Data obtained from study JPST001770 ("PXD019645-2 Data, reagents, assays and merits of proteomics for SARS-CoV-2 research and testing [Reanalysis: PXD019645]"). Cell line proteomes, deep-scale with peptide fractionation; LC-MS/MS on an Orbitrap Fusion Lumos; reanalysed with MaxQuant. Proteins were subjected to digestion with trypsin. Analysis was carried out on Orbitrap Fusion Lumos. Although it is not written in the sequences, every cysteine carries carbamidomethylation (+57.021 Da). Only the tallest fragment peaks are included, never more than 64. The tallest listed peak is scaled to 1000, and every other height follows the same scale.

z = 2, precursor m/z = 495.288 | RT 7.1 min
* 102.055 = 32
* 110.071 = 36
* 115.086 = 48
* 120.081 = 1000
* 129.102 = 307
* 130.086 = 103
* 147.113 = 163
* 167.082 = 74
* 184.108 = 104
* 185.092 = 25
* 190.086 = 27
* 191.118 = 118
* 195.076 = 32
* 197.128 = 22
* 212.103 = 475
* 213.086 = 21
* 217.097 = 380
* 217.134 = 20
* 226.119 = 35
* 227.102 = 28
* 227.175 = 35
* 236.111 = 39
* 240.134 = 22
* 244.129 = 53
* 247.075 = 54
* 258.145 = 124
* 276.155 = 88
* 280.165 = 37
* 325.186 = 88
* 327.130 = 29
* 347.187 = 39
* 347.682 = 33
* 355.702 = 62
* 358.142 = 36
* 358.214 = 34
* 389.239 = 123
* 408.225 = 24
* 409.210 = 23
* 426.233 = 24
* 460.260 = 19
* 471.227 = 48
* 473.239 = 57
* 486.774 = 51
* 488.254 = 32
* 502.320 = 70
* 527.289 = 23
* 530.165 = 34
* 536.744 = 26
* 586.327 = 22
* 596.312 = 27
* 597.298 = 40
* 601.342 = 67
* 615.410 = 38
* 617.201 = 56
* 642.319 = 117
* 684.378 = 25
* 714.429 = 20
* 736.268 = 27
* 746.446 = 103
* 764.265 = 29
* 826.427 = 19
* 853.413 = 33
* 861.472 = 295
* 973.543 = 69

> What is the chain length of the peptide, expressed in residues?
Residue count: 8.

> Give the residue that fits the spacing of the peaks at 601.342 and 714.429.
Here the gap is 113.087, a match for leucine or isoleucine (L/I) with its residue mass of 113.084.

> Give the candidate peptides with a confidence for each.
KDMIILEK (confidence 99%)

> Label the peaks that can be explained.
147.113 -> y1, 276.155 -> y2, 389.239 -> y3, 502.320 -> y4, 615.410 -> y5, 746.446 -> y6, 861.472 -> y7, 244.129 -> b2, 488.254 -> b4, 601.342 -> b5, 714.429 -> b6, 129.102 -> y1-H2O, 130.086 -> y1-NH3, 258.145 -> y2-H2O, 226.119 -> b2-H2O, 227.102 -> b2-NH3, 358.142 -> b3-NH3, 471.227 -> b4-NH3, 460.260 -> a4, 486.774 -> precursor-NH3 2+, 358.214 -> internal MII, 473.239 -> internal DMII, 102.055 -> imm. E

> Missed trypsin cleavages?
No cut occurred after K1, so the count is 1.

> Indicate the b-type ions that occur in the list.
b2, b4, b5 and b6.

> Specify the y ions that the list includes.
y1, y2, y3, y4, y5, y6 and y7.